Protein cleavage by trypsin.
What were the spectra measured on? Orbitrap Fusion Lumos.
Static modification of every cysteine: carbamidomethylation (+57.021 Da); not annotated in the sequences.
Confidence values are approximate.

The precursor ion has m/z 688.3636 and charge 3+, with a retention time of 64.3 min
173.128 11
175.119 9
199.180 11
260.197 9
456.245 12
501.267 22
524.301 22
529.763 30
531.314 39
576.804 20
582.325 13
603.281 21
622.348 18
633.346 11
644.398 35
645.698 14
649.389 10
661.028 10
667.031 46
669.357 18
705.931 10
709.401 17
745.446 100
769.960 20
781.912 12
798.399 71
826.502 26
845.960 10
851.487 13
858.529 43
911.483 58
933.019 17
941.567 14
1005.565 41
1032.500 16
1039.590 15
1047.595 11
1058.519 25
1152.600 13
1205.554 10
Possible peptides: {"KGDLSPAELM[+15.9949]M[+15.9949]LTIGDVIK": "99%"}
PTMs: oxidation on M10 and oxidation on M11; Formula: C89H155N21O30S2; Theoretical neutral mass: 2062.0690 Da; Mass error: -0.0 ppm; Share of listed intensity explained: 70%; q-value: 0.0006
Assignments:
173.128 11 ?
175.119 9 ?
199.180 11 ?
260.197 9 y2
456.245 12 b9²⁺
501.267 22 b5
524.301 22 ?
529.763 30 b10²⁺
531.314 39 y5
576.804 20 y10²⁺
582.325 13 ?
603.281 21 b11²⁺
622.348 18 ?
633.346 11 y11²⁺
644.398 35 y6
645.698 14 ?
649.389 10 ?
661.028 10 ?
667.031 46 parent-CH4SO³⁺
669.357 18 b7
705.931 10 ?
709.401 17 ?
745.446 100 y7
769.960 20 ?
781.912 12 y14²⁺
798.399 71 b8
826.502 26 ?
845.960 10 ?
851.487 13 ?
858.529 43 y8
911.483 58 b9
933.019 17 ?
941.567 14 y9-CH4SO
1005.565 41 y9
1032.500 16 ?
1039.590 15 ?
1047.595 11 ?
1058.519 25 b10
1152.600 13 y10
1205.554 10 b11